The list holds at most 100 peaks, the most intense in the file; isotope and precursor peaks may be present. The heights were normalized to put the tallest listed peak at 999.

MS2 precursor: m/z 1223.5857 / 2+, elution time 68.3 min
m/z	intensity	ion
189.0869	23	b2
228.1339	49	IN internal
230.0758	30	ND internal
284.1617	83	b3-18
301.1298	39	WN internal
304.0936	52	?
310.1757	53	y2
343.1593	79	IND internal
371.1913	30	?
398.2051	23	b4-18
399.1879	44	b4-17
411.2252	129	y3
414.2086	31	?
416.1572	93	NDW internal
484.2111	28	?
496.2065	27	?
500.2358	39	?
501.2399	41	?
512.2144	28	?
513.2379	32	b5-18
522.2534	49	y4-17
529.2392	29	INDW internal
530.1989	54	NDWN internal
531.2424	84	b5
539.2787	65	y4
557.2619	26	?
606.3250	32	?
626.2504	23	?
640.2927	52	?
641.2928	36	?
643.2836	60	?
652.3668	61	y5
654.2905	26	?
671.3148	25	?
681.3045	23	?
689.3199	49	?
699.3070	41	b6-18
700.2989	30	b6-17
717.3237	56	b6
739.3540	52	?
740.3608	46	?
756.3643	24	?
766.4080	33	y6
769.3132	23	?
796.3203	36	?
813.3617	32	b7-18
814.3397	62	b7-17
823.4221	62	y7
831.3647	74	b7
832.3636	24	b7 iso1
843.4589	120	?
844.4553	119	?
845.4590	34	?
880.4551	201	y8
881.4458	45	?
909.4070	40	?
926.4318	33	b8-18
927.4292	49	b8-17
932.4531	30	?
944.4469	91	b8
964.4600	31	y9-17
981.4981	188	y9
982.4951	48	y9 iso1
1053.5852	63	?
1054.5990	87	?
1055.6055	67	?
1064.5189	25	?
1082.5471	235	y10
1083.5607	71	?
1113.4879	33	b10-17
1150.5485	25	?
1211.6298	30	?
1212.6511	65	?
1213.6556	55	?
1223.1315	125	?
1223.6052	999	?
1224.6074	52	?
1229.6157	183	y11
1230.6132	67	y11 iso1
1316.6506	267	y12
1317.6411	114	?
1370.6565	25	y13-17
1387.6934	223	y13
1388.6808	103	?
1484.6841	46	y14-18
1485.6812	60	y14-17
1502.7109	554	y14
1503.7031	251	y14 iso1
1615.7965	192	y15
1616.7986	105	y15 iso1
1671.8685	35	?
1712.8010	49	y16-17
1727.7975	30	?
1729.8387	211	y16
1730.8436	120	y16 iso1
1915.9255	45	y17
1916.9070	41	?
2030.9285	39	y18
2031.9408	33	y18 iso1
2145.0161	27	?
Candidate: STINDWNIDASFTTGGNLQTYK (99%)
Elemental formula: C107H160N28O38; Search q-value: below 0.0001; Neutral mass: 2445.157 Da; Order not fixed by the main ion series: S1-T2, I3-N4, Y21-K22

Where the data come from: Sampled organism(s): Maribacter sp. MAR_2009_72. Sample conditions: strain: MAR_2009_72 (DSM 29384); material: cells; medium: HaHa_100V with 0.3 g/L casamino acids; treatment: galactose; dose: 2 g/L; time: harvest at OD600 0.25. Proteins were proteolysed with trypsin. Instrument: Q Exactive HF; fragmentation: HCD.